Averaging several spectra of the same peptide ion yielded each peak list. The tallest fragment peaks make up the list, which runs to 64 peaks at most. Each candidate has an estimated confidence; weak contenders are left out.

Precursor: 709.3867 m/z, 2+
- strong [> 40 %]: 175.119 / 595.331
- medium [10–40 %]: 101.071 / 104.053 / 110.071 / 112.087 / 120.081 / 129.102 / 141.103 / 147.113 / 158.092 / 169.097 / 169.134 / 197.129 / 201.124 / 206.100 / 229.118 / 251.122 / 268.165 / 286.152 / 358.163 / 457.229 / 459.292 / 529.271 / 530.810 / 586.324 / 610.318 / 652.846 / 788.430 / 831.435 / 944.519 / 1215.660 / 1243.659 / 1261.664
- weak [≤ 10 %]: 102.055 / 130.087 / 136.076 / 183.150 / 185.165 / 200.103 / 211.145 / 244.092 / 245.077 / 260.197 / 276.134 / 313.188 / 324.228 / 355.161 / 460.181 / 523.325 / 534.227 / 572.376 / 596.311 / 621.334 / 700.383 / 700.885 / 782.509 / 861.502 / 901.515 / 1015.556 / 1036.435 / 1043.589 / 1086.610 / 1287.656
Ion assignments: 175.119 y1 +R, 529.271 y5, 595.331 y11 2+, 652.846 y12 2+ +D, 229.118 b2 +LD, 1243.659 b12, 158.092 y1-NH3, 286.152 y2-H2O, 586.324 y11-H2O 2+, 1287.656 y12-NH3, 201.124 a2, 1215.660 a12, 700.383 prec-H2O 2+, 268.165 internal LPG, 324.228 internal LLP, 355.161 internal PGAE, 102.055 imm E, 112.087 imm R-NH3, 700.885 prec-H2O 2+ isotope
Candidate: LDEVIALLPGAER with a sodium ion in place of a proton (+21.982 Da); the site is not settled
How sure: 90%
Lower-ranked matches: n/a

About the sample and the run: Species sampled: Escherichia coli. Fragmentation technique: HCD.